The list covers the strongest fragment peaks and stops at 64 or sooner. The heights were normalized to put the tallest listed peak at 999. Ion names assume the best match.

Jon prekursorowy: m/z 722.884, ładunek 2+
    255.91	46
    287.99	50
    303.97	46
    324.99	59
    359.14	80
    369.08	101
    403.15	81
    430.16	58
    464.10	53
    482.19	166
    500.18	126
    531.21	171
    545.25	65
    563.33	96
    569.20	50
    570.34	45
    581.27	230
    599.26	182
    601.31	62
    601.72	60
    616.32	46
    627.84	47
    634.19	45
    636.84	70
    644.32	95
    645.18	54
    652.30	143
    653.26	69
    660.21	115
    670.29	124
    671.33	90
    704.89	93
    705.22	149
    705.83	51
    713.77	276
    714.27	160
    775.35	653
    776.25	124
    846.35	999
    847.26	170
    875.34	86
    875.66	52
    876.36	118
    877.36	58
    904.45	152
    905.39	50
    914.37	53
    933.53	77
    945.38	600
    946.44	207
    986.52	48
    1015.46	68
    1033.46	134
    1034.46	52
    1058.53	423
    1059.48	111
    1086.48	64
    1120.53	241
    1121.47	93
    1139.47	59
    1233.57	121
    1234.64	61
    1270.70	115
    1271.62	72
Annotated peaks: 846.35 [y8], 775.35 [y7], 945.38 [y9], 1058.53 [y10], 713.77 [p-18^2+], 581.27 [b6-18], 946.44 [y9 M+1], 599.26 [b6], 847.26 [y8 M+1], 482.19 [b5-18], 652.30 [b7-18], 500.18 [b5], 776.25 [y7 M+1], 670.29 [b7], 660.21 [y6], 1270.70 [b13], 1059.48 [y10 M+1], 369.08 [b4-18], 1271.62 [b13 M+1], 636.84 [y12^2+], 653.26 [b7-18 M+1], 1015.46 [b10], 545.25 [y5], 1086.48 [b11], 1139.47 [b12-18], 430.16 [y4], 287.99 [y2], 255.91 [b3-18]
First choice: TATILVADDDAAIR
Posterior probability: 0.99
Chemical formula: C61H105N17O23
Theoretical neutral mass: 1443.7569 Da
Share of listed intensity explained: 64%

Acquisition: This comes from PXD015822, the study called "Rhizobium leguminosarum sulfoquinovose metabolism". organism=Rhizobium cf. leguminosarum. Sample conditions: material: whole cell lysate; treatment: sulfoquinovose. The protein sample was treated with trypsin for digestion. Acquisition: CID on LTQ Orbitrap Elite. MS2 resolution: low (0.5 m/z tolerance).